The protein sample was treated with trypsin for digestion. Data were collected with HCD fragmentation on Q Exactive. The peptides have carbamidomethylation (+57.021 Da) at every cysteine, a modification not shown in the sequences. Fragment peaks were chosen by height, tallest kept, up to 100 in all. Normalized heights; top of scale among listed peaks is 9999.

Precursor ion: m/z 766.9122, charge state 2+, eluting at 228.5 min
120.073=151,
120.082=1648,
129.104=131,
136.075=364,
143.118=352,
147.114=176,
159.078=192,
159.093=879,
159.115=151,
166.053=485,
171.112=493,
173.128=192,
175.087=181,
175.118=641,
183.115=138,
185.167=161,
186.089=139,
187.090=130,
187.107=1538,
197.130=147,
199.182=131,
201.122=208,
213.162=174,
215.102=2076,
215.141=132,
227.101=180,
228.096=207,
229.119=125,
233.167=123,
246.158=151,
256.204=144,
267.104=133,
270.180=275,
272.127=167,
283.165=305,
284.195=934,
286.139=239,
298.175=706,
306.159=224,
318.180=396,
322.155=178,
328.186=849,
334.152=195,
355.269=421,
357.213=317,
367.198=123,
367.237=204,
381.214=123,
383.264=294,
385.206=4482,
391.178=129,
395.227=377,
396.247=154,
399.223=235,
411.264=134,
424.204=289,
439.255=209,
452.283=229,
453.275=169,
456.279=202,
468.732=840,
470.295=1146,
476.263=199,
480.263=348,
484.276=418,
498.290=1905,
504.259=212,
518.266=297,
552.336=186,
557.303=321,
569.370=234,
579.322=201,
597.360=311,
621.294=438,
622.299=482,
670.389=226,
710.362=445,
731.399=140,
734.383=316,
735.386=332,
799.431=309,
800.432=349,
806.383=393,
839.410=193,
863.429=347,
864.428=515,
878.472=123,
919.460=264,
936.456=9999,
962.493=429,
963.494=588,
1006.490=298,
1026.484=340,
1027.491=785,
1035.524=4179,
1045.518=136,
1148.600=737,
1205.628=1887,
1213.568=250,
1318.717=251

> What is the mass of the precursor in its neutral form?
1531.810 Da [(m/z − 1.00728) × 2].

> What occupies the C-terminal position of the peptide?
R, that is, arginine.

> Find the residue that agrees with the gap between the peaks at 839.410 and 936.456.
Delta = 97.046; match: proline (P) (residue mass 97.053).

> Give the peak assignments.
* 175.118 = y1
* 246.158 = y2
* 579.322 = y5
* 710.362 = y6
* 839.410 = y7
* 936.456 = y8
* 468.732 = y8++
* 1035.524 = y9
* 518.266 = y9++
* 1148.600 = y10
* 1205.628 = y11
* 1318.717 = y12
* 215.102 = b2
* 328.186 = b3
* 385.206 = b4
* 498.290 = b5
* 597.360 = b6
* 367.198 = b4-H2O
* 187.107 = a2
* 357.213 = a4
* 470.295 = a5
* 143.118 = internal LG-CO
* 171.112 = internal LG
* 227.101 = internal PE
* 270.180 = internal VLG
* 284.195 = internal LGI
* 383.264 = internal VLGI
* 439.255 = internal IVPE
* 136.075 = imm Y

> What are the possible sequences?
DVLGIVPEMVAYAR
Probability: 0.99

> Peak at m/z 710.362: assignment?
The annotation at m/z 710.362 is y6, which stands for the last 6 residues (MVAYAR), charge 1+.

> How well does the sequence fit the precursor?
Referenced to the computed m/z of 766.9107, the error is +2.0 ppm.

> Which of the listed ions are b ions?
b2, b3, b4, b5 and b6.

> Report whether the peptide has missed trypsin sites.
Missed cleavages: none.